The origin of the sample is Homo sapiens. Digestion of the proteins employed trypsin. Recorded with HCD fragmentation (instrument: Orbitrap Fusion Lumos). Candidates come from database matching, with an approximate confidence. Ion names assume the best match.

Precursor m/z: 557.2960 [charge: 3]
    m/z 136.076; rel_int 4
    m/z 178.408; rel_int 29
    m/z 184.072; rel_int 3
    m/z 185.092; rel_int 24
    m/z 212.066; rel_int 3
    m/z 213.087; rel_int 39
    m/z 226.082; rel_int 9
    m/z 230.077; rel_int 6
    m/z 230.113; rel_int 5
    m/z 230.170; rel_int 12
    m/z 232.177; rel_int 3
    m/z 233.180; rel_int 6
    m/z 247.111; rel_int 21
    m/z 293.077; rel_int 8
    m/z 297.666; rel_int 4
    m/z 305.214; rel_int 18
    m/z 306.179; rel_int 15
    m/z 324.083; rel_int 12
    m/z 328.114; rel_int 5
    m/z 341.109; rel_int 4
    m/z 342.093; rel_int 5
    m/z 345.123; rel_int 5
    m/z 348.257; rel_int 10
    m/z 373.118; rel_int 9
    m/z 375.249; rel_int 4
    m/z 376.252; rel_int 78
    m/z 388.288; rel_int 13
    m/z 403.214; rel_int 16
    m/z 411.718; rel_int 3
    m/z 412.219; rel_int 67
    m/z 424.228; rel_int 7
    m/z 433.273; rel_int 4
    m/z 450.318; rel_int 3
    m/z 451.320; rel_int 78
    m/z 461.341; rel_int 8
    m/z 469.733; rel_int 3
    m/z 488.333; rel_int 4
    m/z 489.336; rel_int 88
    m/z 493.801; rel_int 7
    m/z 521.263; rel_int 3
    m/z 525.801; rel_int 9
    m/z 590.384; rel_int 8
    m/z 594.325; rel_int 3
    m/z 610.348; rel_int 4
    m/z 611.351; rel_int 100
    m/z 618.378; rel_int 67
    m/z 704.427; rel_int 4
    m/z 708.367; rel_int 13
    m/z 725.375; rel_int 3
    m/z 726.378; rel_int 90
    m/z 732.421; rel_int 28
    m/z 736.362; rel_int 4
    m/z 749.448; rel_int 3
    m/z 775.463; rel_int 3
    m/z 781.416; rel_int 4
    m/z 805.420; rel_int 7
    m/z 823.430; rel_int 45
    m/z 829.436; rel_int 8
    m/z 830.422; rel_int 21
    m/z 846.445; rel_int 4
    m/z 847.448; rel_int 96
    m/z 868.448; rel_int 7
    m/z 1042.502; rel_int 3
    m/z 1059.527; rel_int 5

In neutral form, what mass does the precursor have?
1668.866 Da, the result of (m/z minus 1.00728) times 3.

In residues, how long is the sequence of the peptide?
It contains 9 residues.

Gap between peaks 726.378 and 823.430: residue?
A difference of 97.052 is observed; it matches proline (P), residue mass 97.053.

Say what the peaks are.
451.32 (y1), 611.35 (y2), 306.18 (y2^2), 726.38 (y3), 823.43 (y4), 412.22 (y4^2), 469.73 (y5^2), 376.25 (b1), 489.34 (b2), 618.38 (b3), 732.42 (b4), 847.45 (b5), 1059.53 (b7), 594.33 (y2-17), 297.67 (y2-17^2), 708.37 (y3-18), 805.42 (y4-18), 403.21 (y4-18^2), 829.44 (b5-18), 830.42 (b5-17), 1042.50 (b7-17), 348.26 (a1), 461.34 (a2), 590.38 (a3), 704.43 (a4), 185.09 (internal DP-28), 213.09 (internal DP), 230.08 (internal ND), 328.11 (internal DPD), 373.12 (internal PDC[+57.0215]), 305.21 (tag ion)

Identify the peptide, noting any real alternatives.
[+304.2071]-ALENDPDC[+57.0215]K[+304.2071]
Reliability: 99%
Competing matches: none in contention

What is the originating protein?
Plastin-1 (PLS1, Q14651), residues 135 to 143.

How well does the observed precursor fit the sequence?
A theoretical m/z of 557.2952 puts the error at +1.4 ppm.

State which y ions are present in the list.
y1, y2, y3, y4 and y5.